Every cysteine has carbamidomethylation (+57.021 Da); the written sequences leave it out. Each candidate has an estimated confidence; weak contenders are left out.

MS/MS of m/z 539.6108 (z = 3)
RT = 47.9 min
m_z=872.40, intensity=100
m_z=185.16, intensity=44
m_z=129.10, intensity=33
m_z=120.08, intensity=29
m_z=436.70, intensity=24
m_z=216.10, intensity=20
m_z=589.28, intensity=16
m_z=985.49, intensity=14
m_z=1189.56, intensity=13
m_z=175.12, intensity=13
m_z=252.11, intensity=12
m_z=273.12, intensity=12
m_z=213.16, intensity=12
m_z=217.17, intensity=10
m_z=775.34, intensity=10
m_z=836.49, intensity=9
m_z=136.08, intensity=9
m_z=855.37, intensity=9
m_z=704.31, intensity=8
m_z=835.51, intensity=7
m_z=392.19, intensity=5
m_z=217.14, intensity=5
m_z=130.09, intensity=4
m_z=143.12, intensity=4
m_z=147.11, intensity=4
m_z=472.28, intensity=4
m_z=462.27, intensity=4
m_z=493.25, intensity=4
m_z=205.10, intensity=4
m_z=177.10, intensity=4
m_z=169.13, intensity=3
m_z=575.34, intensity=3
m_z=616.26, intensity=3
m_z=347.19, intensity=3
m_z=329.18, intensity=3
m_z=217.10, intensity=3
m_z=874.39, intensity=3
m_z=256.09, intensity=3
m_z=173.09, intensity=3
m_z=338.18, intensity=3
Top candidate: LVSQGFLPADNHYR, probability 0.99
Modified residues: none; Chemical formula: C73H109N21O21; Precursor mass error: -0.1 ppm; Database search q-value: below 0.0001; Protein match: Xaa-Pro dipeptidyl-peptidase (pepX, Q8DVS2); Position in protein: 140-153; Organism: Streptococcus mutans; Measured neutral mass: 1615.811 Da
Peak labels: immonium F 120.08, immonium Y 136.08, y1 175.12, int GF-CO 177.10, a2 185.16, int GF 205.10, b2 213.16, int SQ 216.10, int SQ isotope 217.10, int NH 252.11, int SQG 273.12, y2 338.18, y7^2+ 436.70, y8^2+ 493.25, y4 589.28, y5 704.31, y6 775.34, y7-NH3 855.37, y7 872.40, y8 985.49, y10 1189.56

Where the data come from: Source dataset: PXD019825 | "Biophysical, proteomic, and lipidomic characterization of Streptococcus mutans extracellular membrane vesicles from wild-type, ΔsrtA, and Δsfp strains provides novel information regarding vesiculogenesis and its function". Sample organism: Streptococcus mutans serotype C. Protease used: trypsin. Acquisition instrument: Q Exactive HF.